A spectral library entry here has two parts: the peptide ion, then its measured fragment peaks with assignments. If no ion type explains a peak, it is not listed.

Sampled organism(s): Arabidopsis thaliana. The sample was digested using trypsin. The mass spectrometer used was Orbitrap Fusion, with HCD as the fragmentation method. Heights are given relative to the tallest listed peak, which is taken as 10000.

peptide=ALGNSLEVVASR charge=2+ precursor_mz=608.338
86.096/3919 immonium L/I; 157.133/10000 a2; 175.119/1698 y1
185.128/4171 b2; 241.093/796 int GNS-H2O; 242.150/1074 b3
259.103/702 int GNS; 262.152/1013 y2; 316.166/1412 y3-NH3
333.186/1634 y3; 432.258/3421 y4; 531.326/3113 y5
660.370/5427 y6; 773.449/2160 y7; 860.480/2516 y8
1014.537/1216 y10-NH3; 1031.551/2658 y10
Estimated confidence: high

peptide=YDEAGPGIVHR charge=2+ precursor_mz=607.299
86.096/593 immonium L/I; 102.055/291 immonium E; 110.070/320 immonium H
136.075/6714 immonium Y; 155.080/518 int GP; 173.092/363 int EA-CO
175.118/2695 y1; 183.076/322 int EA-H2O; 201.087/454 int EA
217.082/361 int DE-CO; 237.134/364 int VH; 245.076/1711 int DE
251.102/2573 a2; 279.097/6099 b2; 295.149/572 y2-NH3
312.177/1732 y2; 316.113/813 int DEA; 339.706/1763 y6^2+
368.216/1870 y7^2+; 373.133/621 int DEAG; 390.130/553 b3-H2O
403.736/634 y8^2+; 408.140/2744 b3; 411.246/2896 y3
459.251/1140 y9-H2O^2+; 468.254/498 y9^2+; 479.176/345 b4
524.327/746 y4; 525.765/572 y10^2+; 581.350/1241 y5
598.297/367 precursor-H2O^2+; 661.375/525 y6-NH3; 678.402/7173 y6
718.398/601 y7-NH3; 735.424/10000 y7; 806.461/5557 y8
917.494/445 y9-H2O; 935.503/2759 y9; 1050.530/1874 y10
Estimated confidence: high

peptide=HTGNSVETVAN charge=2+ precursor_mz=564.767
87.056/1047 immonium N; 110.072/1066 immonium H; 133.062/10000 y1
173.130/999 int TV-CO; 187.074/3960 y2-NH3; 201.124/708 int TV
204.101/5806 y2; 239.117/1210 b2; 298.646/1399 b6^2+
363.169/1183 b7^2+; 404.691/3359 b8-H2O^2+; 410.184/730 b4
413.694/2070 b8^2+; 454.221/974 b9-H2O^2+; 479.206/949 b5-H2O
497.217/2174 b5; 578.278/3186 b6-H2O; 596.288/3162 b6
707.312/806 b7-H2O; 725.334/5371 b7; 808.372/9668 b8-H2O
826.383/5659 b8; 907.444/2871 b9-H2O; 925.453/2781 b9
996.490/2290 b10
Estimated confidence: high